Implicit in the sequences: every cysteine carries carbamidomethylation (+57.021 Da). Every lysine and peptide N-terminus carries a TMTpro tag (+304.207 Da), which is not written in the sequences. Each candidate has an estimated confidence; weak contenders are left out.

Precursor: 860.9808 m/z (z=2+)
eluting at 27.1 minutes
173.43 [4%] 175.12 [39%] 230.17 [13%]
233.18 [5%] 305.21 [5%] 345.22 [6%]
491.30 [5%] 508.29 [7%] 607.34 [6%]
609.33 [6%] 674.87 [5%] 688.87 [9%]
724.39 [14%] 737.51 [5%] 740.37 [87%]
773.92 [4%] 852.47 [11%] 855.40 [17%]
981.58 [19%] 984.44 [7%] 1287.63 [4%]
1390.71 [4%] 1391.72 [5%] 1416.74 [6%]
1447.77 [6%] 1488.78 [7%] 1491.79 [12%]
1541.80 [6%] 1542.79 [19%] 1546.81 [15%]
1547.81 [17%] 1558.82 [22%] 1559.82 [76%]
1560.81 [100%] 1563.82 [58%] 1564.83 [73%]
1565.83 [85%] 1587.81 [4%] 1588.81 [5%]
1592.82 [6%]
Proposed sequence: KEDMTYAVR - 99%
Error: -0.3 ppm
Backbone bonds with an ion: 8 of 8
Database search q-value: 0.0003
Protein's organism: Homo sapiens
Order taken from the database: none
Labelled peaks: 175.12 = y1; 345.22 = y3; 508.29 = y4; 609.33 = y5; 740.37 = y6; 855.40 = y7; 984.44 = y8; 737.51 = b1; 981.58 = b3; 607.34 = b5++; 688.87 = b6++; 1447.77 = b7; 724.39 = b7++; 773.92 = b8++; 852.47 = prec-NH3++; 305.21 = cleaved tag

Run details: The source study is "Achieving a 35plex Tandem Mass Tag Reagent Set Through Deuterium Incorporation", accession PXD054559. Organism of origin: Homo sapiens. Recorded for this sample: material: cells. Protease: trypsin. MS2 fragmentation method: HCD.